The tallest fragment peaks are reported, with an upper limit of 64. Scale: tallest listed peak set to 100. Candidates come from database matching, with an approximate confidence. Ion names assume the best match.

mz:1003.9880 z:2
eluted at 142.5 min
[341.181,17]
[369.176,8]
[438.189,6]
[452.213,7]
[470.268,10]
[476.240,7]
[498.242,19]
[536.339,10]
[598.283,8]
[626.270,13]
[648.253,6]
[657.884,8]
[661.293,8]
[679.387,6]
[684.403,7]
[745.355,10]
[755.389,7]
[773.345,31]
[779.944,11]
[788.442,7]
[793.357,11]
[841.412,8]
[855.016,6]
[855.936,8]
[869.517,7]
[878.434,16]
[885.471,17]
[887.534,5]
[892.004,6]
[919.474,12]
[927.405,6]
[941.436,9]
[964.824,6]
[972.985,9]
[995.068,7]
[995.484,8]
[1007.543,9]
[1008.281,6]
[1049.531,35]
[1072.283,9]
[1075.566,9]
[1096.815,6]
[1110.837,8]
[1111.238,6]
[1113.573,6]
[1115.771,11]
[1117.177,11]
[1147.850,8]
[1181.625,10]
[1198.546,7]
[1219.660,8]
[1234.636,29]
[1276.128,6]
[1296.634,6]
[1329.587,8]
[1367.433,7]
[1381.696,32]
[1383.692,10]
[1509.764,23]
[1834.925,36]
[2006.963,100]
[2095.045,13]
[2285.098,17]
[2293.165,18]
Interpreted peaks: 2006.963 is p+, 1834.925 is y16+, 1381.696 is y11+, 773.345 is b8+, 1234.636 is y10+, 1509.764 is y13+, 885.471 is y7+, 341.181 is a4+, 626.270 is b7+, 745.355 is a8+, 536.339 is y4+, 941.436 is b10-H2O+, 598.283 is a7+, 369.176 is b4+, 995.484 is p-NH3++, 755.389 is y13++
Match: N(deam)GPVEGAFSVYSDFLLYK
Confidence in the match: very likely, 85%
Alternatives: nothing close
Precursor mass error: -2.9 ppm; Backbone bonds with an ion: 7 of 17; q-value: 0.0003; Organism: Homo sapiens; Neutral mass: 2005.961 Da; Order taken from the database: N1-G2, P3-V4, G6-A7, S9-Y11, S12-F14, L15-K18

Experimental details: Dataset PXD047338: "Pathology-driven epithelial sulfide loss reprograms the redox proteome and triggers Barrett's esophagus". The specimen is from Homo sapiens. Recorded for this sample: material: esophageal biopsy. Protease for the digest: trypsin. Which instrument? timsTOF Pro 2.